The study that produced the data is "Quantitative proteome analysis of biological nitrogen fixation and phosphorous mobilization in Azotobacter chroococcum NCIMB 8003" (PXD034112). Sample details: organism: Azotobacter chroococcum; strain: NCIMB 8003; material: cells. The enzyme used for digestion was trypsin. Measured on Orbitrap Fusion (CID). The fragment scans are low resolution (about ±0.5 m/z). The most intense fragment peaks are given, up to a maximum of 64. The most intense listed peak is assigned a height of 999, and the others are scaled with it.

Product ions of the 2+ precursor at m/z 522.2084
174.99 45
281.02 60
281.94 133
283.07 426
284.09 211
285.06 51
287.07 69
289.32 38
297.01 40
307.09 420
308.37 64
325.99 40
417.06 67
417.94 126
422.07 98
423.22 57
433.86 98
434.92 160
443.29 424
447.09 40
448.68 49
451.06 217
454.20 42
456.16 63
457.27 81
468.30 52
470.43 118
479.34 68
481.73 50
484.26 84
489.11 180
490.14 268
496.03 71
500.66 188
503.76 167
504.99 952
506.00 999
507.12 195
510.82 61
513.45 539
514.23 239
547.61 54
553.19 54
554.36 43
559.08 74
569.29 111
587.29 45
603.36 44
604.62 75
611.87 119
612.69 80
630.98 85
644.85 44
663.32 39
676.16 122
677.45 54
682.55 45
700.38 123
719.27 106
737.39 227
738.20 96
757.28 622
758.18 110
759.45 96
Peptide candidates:
#1 TGQGMM(ox)DC(cam)K, 70%
#2 TGQGM(ox)MDC(cam)K, 30%
Annotated peaks, taking the likeliest candidate: 287.07 b3, 307.09 y2, 422.07 y3, 443.29 y7²⁺, 457.27 b5-H2O, 513.45 prec-H2O²⁺, 569.29 y4, 700.38 y5, 719.27 b7-H2O, 737.39 b7, 738.20 b7+i, 757.28 y6, 758.18 y6+i